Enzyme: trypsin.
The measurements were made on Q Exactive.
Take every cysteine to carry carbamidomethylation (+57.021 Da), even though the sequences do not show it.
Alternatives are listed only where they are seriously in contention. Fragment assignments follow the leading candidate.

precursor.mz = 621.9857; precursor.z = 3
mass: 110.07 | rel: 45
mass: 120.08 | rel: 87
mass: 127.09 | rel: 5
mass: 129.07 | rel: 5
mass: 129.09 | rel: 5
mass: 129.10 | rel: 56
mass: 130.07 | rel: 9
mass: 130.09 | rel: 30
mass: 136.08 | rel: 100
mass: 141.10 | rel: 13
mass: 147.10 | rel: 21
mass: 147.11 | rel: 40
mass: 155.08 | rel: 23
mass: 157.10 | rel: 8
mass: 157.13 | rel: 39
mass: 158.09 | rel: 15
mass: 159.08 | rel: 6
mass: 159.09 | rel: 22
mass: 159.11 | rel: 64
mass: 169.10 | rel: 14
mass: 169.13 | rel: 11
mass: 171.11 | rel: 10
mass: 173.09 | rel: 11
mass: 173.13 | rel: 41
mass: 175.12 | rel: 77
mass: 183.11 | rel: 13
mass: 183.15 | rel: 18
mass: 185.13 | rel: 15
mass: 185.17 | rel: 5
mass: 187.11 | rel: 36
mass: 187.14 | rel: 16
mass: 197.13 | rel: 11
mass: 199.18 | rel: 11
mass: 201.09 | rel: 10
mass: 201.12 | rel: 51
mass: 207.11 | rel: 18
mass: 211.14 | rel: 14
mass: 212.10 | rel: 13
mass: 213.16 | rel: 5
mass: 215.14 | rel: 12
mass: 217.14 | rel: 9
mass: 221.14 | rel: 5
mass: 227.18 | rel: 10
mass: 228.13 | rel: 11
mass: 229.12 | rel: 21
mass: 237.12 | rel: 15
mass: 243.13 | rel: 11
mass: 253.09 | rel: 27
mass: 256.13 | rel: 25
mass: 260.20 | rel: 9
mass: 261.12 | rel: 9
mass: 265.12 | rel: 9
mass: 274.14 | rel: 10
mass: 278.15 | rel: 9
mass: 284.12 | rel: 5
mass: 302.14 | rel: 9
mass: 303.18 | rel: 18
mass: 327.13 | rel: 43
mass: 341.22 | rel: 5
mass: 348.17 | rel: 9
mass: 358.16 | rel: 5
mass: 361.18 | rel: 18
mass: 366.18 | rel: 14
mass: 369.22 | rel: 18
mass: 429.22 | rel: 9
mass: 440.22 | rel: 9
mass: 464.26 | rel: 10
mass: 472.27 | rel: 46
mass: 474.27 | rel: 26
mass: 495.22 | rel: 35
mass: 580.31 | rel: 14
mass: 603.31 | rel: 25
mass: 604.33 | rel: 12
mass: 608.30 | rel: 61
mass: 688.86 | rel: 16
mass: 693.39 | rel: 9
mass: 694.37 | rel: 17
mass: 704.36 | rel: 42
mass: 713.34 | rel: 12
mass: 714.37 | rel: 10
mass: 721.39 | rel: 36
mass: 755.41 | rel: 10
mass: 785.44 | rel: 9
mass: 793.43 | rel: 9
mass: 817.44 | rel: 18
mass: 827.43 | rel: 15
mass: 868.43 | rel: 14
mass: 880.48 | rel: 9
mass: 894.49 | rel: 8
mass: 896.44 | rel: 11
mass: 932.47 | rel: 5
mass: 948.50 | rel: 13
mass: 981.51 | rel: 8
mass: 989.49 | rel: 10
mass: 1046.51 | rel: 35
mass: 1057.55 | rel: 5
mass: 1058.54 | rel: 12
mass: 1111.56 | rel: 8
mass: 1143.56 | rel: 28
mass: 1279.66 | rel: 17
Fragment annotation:
175.12: y1+
608.30: b5+
110.07: H immonium
327.13: int. PGGD
704.36: y6+
721.39: b6+
1046.51: y10+
495.22: b4+
1143.56: y11+
253.09: b2+
474.27: y4+
603.31: y5+
361.18: y3+
817.44: y7+
158.09: y1-NH3+
366.18: b3+
580.31: a5+
212.10: int. PGG
989.49: y9+
348.17: b3-H2O+
693.39: a6+
440.22: int. PGGDL
358.16: int. DLE
Top hit: HDLELLPGGDLTEIGER (prob. 99%)
Molecular formula: C80H130N22O29; Calculated mass: 1862.9374 Da; Precursor mass error: -1.1 ppm; Bonds covered: 13 of 16; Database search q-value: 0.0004; Neutral mass: 1862.935 Da; Order taken from the database: H1-D2, G9-D10, G15-E16